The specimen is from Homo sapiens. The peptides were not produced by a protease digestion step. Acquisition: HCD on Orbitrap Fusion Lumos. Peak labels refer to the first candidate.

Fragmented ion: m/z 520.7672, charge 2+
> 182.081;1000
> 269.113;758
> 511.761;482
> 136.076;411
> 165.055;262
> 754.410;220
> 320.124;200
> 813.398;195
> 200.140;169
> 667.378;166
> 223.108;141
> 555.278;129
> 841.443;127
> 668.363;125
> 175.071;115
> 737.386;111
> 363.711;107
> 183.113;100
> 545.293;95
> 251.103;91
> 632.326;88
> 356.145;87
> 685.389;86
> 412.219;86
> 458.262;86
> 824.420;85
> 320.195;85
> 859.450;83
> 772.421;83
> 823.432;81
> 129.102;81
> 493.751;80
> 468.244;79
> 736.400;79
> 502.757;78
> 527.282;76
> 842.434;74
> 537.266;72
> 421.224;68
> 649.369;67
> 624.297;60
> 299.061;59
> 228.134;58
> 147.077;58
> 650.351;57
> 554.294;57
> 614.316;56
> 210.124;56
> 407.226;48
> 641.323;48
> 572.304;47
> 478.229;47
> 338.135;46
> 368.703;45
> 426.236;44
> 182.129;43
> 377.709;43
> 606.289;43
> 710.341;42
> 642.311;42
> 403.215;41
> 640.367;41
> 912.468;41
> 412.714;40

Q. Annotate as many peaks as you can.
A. y1 +Y 182.081 | y2 +S 269.113 | y3 +S 356.145 | y7 813.398 | y8 +V 912.468 | b2 +QV 228.134 | b5 +KES 572.304 | b6 +L 685.389 | b7 +S 772.421 | b8 +S 859.450 | y2-H2O 251.103 | y3-H2O 338.135 | b2-H2O 210.124 | b4-NH3 468.244 | b5-H2O 554.294 | b5-NH3 555.278 | b6-H2O 667.378 | b6-NH3 668.363 | b7-H2O 754.410 | b7-H2O²⁺ 377.709 | b8-H2O 841.443 | b8-NH3 842.434 | b8-H2O²⁺ 421.224 | a2 200.140 | prec-H2O²⁺ 511.761 | internal-SS-CO 147.077 | internal-SS 175.071 | internal-KESL 458.262 | imm(Y) 136.076

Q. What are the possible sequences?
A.
  QVKESLSSY (99%)

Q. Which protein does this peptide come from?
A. Apolipoprotein C-II (APOC2, P02655), residues 39 to 47.